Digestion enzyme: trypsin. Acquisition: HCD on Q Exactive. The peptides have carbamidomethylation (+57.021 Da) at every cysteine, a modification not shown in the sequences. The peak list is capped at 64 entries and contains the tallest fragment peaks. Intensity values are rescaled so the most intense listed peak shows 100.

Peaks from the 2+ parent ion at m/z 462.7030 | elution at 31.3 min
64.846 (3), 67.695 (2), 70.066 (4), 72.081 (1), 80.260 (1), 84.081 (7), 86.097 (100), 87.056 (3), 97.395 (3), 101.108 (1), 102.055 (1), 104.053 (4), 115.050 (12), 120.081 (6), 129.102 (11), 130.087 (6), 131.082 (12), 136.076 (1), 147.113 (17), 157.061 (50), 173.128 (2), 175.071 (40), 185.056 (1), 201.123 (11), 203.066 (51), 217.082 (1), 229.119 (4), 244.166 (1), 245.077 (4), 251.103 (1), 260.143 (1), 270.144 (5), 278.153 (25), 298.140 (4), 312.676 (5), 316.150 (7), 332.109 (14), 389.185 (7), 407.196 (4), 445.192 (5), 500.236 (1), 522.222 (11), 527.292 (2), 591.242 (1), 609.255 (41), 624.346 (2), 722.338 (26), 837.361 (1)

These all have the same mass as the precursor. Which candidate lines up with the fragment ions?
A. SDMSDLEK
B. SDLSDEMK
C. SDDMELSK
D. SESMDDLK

Candidate B: SDLSDEMK. Matched b and y ion counts: 4 for A, 9 for B, 4 for C and 3 for D.

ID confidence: 99%
Peak annotations: 84.081 Imm-K-NH3, 86.097 Imm-L/I, 101.108 Imm-K, 102.055 Imm-E, 104.053 Imm-M, 129.102 y1-H2O, 130.087 y1-NH3, 147.113 y1, 173.128 int(LS-CO), 175.071 a2, 185.056 b2-H2O, 201.123 int(LS), 203.066 b2, 217.082 int(DE-CO), 229.119 int(DL), 245.077 int(DE), 260.143 y2-H2O, 278.153 y2, 298.140 b3-H2O, 316.150 b3, 332.109 int(SDE), 389.185 y3-H2O, 407.196 y3, 445.192 int(LSDE), 522.222 y4, 591.242 y5-H2O, 609.255 y5, 722.338 y6, 837.361 y7